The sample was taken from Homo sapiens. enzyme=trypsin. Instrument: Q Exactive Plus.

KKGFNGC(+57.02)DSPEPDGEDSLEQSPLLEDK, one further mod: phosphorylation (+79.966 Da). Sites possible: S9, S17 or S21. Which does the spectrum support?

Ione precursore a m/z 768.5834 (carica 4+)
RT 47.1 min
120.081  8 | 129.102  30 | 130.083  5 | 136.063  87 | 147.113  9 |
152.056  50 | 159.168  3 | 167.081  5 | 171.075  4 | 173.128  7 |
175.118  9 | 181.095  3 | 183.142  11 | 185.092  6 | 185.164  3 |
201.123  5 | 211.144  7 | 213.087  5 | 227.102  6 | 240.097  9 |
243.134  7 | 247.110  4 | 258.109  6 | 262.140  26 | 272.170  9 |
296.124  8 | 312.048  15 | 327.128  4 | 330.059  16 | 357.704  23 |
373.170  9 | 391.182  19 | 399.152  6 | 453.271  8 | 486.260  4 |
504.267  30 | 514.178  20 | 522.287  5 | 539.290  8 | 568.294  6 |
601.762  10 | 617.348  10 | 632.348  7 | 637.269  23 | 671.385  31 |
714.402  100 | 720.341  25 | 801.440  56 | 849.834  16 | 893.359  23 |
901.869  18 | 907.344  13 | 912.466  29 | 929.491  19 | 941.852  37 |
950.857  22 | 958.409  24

The peptide is KKGFNGC(+57.02)DS(+79.97)PEPDGEDSLEQSPLLEDK; the site is S9. There is a fit between b15++ at 849.834 and b16++ at 907.344 and S9, and none between b15++ at 849.834 and b16++ at 907.344 and S17. On the basis of y7 at 801.440, y8 at 929.491 and b17++ at 950.857, the site that fits is S9, not S21.

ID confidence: 99%
Annotated peaks: 147.113 -> y1, 262.140 -> y2, 391.182 -> y3, 504.267 -> y4, 617.348 -> y5, 714.402 -> y6, 357.704 -> y6++, 801.440 -> y7, 929.491 -> y8, 129.102 -> b2++, 632.348 -> b6, 849.834 -> b15++, 907.344 -> b16++, 950.857 -> b17++, 373.170 -> y3-H2O, 486.260 -> y4-H2O, 912.466 -> y8-NH3, 601.762 -> b11-H3PO4++, 901.869 -> b17-H3PO4++, 941.852 -> b17-H2O++, 958.409 -> b18-H3PO4++, 167.081 -> int(SP-H2O), 173.128 -> int(SL-CO), 185.092 -> int(SP), 201.123 -> int(SL), 211.144 -> int(PL), 213.087 -> int(PD), 227.102 -> int(PE), 240.097 -> int(EQ-H2O), 243.134 -> int(LE), 258.109 -> int(EQ), 399.152 -> int(EPDG), 453.271 -> int(PLLE), 514.178 -> int(PDGED), 568.294 -> int(PLLED), 120.081 -> imm F